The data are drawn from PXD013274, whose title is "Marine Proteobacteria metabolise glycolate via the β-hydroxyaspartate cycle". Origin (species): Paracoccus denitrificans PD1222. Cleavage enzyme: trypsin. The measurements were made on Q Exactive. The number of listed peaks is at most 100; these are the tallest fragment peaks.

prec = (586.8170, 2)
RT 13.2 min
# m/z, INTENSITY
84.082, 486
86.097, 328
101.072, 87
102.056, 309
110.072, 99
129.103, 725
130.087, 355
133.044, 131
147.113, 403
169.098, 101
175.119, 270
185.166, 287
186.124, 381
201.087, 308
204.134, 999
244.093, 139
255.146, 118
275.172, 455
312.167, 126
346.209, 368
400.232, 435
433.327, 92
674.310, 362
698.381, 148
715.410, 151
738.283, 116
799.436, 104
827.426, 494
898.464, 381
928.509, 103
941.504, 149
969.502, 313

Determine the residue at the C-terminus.
It is lysine (K).

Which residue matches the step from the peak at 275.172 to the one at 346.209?
Subtraction gives 71.037, which matches the residue mass of alanine (A) (71.037).

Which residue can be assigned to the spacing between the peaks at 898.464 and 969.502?
They sit 71.038 apart, and that matches alanine (A) (residue mass 71.037).

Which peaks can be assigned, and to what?
y1 147.113, y2 204.134, y3 275.172, y4 346.209, b6 698.381, b7 827.426, b8 898.464, b9 969.502, y1-H2O 129.103, y1-NH3 130.087, y2-H2O 186.124, a7 799.436, a9 941.504, int. EA 201.087, immonium K-NH3 84.082, immonium L/I 86.097, immonium E 102.056

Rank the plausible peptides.
RIVEAEEAAGK (prob. 0.99)

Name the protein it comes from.
Inositol 2-dehydrogenase (iolG, A1B2N1), residues 108 to 118.

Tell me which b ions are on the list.
b6, b7, b8 and b9.